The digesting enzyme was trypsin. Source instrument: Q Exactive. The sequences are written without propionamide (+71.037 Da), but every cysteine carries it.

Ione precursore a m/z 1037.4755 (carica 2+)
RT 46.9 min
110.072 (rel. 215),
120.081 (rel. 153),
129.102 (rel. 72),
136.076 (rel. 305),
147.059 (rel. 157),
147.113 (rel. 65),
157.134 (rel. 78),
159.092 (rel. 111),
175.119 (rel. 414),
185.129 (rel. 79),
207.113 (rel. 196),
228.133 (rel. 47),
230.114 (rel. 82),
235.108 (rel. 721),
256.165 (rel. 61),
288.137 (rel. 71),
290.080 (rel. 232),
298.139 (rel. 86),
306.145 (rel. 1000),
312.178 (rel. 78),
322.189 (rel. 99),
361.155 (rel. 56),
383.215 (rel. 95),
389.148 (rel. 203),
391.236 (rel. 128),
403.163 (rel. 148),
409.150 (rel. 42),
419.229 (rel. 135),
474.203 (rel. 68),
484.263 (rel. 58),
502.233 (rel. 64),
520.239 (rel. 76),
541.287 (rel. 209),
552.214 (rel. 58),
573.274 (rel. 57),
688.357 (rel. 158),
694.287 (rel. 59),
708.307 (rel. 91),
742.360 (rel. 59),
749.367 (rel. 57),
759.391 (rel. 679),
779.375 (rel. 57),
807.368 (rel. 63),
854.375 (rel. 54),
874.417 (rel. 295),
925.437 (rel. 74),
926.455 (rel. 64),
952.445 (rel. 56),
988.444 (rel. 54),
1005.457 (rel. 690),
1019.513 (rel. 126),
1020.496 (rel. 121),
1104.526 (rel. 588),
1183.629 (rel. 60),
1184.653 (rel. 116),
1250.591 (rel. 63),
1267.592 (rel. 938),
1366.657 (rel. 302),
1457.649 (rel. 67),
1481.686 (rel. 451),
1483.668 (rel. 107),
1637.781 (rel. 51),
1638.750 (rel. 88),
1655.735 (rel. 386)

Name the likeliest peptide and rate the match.
1) YAALCDVYVMDAFGTAHR [good, 90%]

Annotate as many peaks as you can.
110.072 (immonium H), 120.081 (immonium F), 136.076 (immonium Y), 157.134 (AL-CO internal), 175.119 (y1), 185.129 (AL internal), 207.113 (a2), 230.114 (GTA internal), 235.108 (b2), 256.165 (AAL internal), 288.137 (b3-H2O), 290.080 (CD internal), 306.145 (b3), 312.178 (y2), 383.215 (y3), 389.148 (CDV internal), 391.236 (a4), 403.163 (LCD internal), 419.229 (b4), 474.203 (ALCD internal), 484.263 (y4), 502.233 (LCDV internal), 541.287 (y5), 552.214 (CDVY internal), 688.357 (y6), 708.307 (b6), 742.360 (y7-NH3), 759.391 (y7), 779.375 (a7), 807.368 (b7), 874.417 (y8), 1005.457 (y9), 1104.526 (y10), 1267.592 (y11), 1366.657 (y12), 1481.686 (y13), 1655.735 (y14)

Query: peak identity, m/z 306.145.
The m/z 306.145 peak is b3, meaning the first 3 residues (YAA), charge 1+.

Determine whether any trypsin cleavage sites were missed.
None were missed.

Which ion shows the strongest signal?
Peak m/z 306.145 -> b3: the first 3 residues (YAA), charge 1+.

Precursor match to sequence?
The theoretical m/z is 1037.4797, which gives an error of -4.0 ppm.